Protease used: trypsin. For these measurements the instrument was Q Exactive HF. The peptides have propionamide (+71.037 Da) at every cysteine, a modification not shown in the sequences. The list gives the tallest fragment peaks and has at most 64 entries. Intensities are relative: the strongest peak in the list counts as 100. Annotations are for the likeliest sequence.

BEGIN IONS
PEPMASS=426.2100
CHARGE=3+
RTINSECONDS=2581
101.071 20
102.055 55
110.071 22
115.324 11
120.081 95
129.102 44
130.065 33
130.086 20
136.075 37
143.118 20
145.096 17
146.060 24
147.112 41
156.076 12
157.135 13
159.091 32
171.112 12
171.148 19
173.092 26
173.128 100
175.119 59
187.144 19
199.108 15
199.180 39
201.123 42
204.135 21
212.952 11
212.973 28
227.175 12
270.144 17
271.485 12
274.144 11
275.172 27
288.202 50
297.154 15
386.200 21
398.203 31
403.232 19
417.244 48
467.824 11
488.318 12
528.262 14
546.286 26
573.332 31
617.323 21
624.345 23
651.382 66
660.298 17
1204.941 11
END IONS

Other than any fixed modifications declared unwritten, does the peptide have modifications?
No, none.

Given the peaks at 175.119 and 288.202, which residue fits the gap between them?
The observed gap, 113.083, agrees with the residue mass of leucine or isoleucine (L/I), 113.084.

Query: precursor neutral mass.
Multiplying (m/z − 1.00728) by 3 gives a neutral mass of 1275.608 Da.

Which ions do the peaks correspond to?
120.081 F immonium; 175.119 y1; 102.055 E immonium; 288.202 y2; 417.244 y3; 398.203 b4; 546.286 y4; 617.323 y5; 101.071 Q immonium; 270.144 b3; 660.298 b6; 297.154 internal-PAQ; 199.108 b2; 171.112 a2

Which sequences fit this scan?
* TPAQFDAEELR (confidence 99%)

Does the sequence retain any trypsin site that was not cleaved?
No site was missed.